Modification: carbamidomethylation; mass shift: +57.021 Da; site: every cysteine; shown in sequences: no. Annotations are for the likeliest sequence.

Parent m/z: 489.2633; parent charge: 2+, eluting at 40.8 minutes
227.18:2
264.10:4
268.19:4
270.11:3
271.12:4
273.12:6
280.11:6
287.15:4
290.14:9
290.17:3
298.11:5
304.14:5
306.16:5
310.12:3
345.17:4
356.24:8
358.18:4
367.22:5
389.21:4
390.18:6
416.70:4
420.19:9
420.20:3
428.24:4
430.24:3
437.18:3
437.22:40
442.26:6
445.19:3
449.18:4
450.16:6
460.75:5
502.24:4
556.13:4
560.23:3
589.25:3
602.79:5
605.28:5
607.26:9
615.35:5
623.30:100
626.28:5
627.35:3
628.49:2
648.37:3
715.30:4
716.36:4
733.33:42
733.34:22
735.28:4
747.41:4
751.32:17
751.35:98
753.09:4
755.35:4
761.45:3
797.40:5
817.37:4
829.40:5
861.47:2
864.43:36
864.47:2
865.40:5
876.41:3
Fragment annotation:
290.14 → y2
437.22 → y3
623.30 → y4
751.35 → y5
864.43 → y6
227.18 → b2
273.12 → y2-NH3
420.19 → y3-NH3
605.28 → y4-H2O
733.34 → y5-H2O
449.18 → int WFD
What it could be:
* LLQWFDR	firm, 99%
Modifications: none
Matched intensity: 55%
Bond coverage: 5 of 6
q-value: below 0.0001
Source protein: FtsZ-localized protein A (fzlA, A0A0H3CDY2)
Taxon: Caulobacter vibrioides
Neutral mass: 976.512 Da

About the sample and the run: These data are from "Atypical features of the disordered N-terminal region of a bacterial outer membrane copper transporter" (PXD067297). Source organism: Caulobacter vibrioides NA1000. The sample: strain: NA1000; medium: PYE. Digestion protease: trypsin. The spectra were recorded on timsTOF Pro.